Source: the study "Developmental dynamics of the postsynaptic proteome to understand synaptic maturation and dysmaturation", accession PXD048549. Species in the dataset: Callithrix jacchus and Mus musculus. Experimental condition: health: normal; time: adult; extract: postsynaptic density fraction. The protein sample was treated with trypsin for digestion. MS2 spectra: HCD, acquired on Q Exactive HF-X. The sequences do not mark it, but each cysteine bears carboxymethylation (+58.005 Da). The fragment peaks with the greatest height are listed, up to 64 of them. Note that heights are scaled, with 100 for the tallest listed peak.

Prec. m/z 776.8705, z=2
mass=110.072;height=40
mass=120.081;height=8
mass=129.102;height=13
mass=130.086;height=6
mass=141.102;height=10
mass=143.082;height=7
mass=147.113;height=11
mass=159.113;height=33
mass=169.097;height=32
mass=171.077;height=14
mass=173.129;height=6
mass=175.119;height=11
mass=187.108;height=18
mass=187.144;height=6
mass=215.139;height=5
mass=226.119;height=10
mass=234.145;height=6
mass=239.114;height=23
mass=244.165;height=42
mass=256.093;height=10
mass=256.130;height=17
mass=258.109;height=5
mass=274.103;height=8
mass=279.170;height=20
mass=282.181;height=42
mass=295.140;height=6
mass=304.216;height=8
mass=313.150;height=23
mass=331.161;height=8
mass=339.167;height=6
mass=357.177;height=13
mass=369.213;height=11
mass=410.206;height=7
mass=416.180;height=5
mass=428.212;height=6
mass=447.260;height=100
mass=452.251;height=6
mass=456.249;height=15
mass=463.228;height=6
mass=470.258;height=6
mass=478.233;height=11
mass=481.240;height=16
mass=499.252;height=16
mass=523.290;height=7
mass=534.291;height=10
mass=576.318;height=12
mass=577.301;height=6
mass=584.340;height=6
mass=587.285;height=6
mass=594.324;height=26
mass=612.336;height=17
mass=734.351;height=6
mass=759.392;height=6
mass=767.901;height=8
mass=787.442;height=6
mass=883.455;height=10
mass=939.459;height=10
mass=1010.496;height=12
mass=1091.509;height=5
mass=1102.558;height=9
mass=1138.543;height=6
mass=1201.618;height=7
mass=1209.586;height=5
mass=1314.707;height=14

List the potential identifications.
SVSTSGATQFMPDPK (high, 99%)

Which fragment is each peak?
- 147.11: y_1
- 244.17: y_2
- 456.25: y_4
- 587.29: y_5
- 734.35: y_6
- 1091.51: y_10
- 187.11: b_2
- 129.10: y_1-H2O
- 130.09: y_1-NH3
- 169.10: b_2-H2O
- 256.13: b_3-H2O
- 357.18: b_4-H2O
- 159.11: a_2
- 120.08: immonium F

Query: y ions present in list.
y1, y2, y4, y5, y6 and y10.

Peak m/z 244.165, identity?
It is y_2 at m/z 244.165: the last 2 residues (PK), charge 1+.